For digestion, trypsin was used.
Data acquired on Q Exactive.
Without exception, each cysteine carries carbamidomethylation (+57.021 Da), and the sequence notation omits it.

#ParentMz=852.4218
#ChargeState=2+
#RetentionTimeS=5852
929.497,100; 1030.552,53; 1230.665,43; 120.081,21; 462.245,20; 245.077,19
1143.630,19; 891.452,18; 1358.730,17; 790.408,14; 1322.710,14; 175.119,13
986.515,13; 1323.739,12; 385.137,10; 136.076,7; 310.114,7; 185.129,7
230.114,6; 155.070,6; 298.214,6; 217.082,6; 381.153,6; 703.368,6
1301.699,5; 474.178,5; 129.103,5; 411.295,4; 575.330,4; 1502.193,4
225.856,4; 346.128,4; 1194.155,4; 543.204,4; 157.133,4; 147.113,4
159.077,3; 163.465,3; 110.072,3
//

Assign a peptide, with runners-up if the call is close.
1. DETGASLTPWAIWTR (99%)

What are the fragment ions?
* 157.133 = int. AI-28
* 159.077 = int. TG
* 175.119 = y1
* 185.129 = int. AI
* 217.082 = a2
* 230.114 = int. TGA
* 245.077 = b2
* 346.128 = b3
* 385.137 = b4-18
* 462.245 = y3
* 474.178 = b5
* 543.204 = b6-18
* 575.330 = y4
* 929.497 = y7
* 1030.552 = y8
* 1143.630 = y9
* 1230.665 = y10
* 1301.699 = y11
* 1358.730 = y12